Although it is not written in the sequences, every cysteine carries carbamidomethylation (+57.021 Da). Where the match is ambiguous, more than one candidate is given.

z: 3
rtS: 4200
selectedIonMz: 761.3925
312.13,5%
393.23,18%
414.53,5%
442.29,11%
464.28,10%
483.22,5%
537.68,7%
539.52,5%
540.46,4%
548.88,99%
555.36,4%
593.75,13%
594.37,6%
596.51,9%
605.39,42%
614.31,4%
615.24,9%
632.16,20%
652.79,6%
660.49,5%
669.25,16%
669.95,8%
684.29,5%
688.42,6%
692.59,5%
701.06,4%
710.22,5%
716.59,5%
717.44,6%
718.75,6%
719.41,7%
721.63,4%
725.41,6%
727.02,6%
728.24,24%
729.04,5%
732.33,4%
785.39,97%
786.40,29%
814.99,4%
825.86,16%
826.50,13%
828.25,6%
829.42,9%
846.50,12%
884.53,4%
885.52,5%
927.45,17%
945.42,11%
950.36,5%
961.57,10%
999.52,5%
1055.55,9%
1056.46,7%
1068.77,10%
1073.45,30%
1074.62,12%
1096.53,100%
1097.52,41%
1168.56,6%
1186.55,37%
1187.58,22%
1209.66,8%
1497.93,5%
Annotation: 312.13 b3-NH3, 393.23 y7++, 483.22 b5-H2O, 548.88 y10++, 593.75 b11++, 596.51 y11-H2O++, 605.39 y11++, 614.31 b6-H2O, 615.24 b6-NH3, 632.16 b6, 660.49 y12-H2O++, 669.25 y12++, 688.42 y6, 718.75 y13++, 728.24 b7-NH3, 785.39 y7, 786.40 y7 iso1, 825.86 y15++, 828.25 b8-H2O, 829.42 b8-NH3, 846.50 b8, 884.53 y8, 927.45 b9-H2O, 945.42 b9, 999.52 y9, 1055.55 b10-H2O, 1068.77 b20++, 1073.45 b10, 1074.62 b10 iso1, 1096.53 y10, 1097.52 y10 iso1, 1168.56 b11-H2O, 1186.55 b11, 1187.58 b11 iso1, 1209.66 y11
Likeliest peptide: TNLDGMITVQLPDVPANENIK
Chance of being right: 90%
Other possibilities: none found
Mods: none | Elemental formula: C98H164N26O34S | Backbone bonds with an ion: 10 of 20 | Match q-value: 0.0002 | Neutral mass: 2281.156 Da | Order taken from the database: T1-M6, I7-T8, A16-I20

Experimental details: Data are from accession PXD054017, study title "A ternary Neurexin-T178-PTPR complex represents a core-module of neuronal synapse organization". The study's record names Mus musculus and Rattus norvegicus. Sample conditions: material: brain membrane fraction; treatment: affinity purification with anti-NRX1-3; method: Orbitrap Elite, CID top10. The digesting enzyme was trypsin. Frag. method: CID. Expect fragment mass errors of up to 0.5 m/z.